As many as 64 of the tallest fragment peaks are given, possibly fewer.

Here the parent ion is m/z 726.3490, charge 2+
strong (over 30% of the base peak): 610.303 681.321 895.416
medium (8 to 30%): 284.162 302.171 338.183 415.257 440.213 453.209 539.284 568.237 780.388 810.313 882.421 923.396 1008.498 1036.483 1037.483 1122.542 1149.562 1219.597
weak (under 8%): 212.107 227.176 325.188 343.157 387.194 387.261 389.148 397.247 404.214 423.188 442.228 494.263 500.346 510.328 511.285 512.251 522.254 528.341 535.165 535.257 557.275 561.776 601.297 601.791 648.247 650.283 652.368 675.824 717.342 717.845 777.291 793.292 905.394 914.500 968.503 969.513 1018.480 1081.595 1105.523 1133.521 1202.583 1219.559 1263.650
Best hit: TMPNLDVIDDYR - more likely than not, 65%; else TMPNIDVIDDYR - less likely, 30%
These differ only by I and L, which have the same mass.
Fragment annotation (top candidate):
- y10^2, 610.303
- y7, 895.416
- y5, 681.321
- y10, 1219.597
- y6, 780.388
- y2, 338.183
- y8, 1008.498
- y9, 1122.542
- y4, 568.237
- internal-PNLD, 440.213
- internal-PNLDV, 539.284
- y3, 453.209
- y10-17^2, 601.791
- internal-PNL, 325.188
- y11^2, 675.824
- y10-18^2, 601.297
- internal-PNLDVI, 652.368
- b5, 557.275
- precursor-18^2 M+1, 717.845
- internal-NLDV, 442.228
- y9-17, 1105.523
- precursor-18^2, 717.342
- y9^2, 561.776
Likely also present: TSLLLLC[Carbamidomethyl]DMQEK, 2+, precursor 725.87. Ions: b3 302.171, y3 404.214, b4 415.257, b5 528.341, y4 535.257, y5 650.283, y6 810.313, y7 923.396, y8 1036.483, y9 1149.562

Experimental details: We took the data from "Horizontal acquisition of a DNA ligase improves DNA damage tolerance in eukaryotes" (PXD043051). The specimen is from Adineta vaga. Recorded for this sample: material: whole animal soluble protein extract. Digest: trypsin. Instrument of acquisition: timsTOF Pro.